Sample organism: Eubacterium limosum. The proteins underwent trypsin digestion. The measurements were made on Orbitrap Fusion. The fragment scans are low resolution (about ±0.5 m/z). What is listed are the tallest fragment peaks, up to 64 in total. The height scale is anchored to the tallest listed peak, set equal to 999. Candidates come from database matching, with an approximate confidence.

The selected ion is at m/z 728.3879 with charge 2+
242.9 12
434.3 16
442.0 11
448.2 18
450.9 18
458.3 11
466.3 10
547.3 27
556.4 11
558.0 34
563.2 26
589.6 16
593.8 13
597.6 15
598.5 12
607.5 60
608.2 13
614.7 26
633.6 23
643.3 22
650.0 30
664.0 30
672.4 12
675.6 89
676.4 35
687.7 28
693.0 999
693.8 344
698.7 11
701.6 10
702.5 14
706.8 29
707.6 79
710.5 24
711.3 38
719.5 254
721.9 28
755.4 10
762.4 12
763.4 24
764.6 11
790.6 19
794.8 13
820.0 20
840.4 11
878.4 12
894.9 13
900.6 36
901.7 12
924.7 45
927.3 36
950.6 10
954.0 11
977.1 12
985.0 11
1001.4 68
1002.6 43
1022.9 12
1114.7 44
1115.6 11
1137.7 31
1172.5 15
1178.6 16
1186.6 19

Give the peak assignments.
563.2 [y5], 763.4 [y7 +SL], 900.6 [y8 +H], 1001.4 [y9 +T], 1114.7 [y10 +L], 558.0 [y10++], 607.5 [y11++ +V], 664.0 [y12++ +I], 1137.7 [b10], 675.6 [b6-H2O], 719.5 [precursor-H2O++], 764.6 [y7 13C], 901.7 [y8 13C], 1115.6 [y10 13C]

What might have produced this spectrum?
EIVLTHSLEDATK [confident, 99%]

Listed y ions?
y5, y7, y8, y9, y10, y11 and y12.

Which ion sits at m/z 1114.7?
The signal at m/z 1114.7 corresponds to y10, namely the last 10 residues (LTHSLEDATK), charge 1+.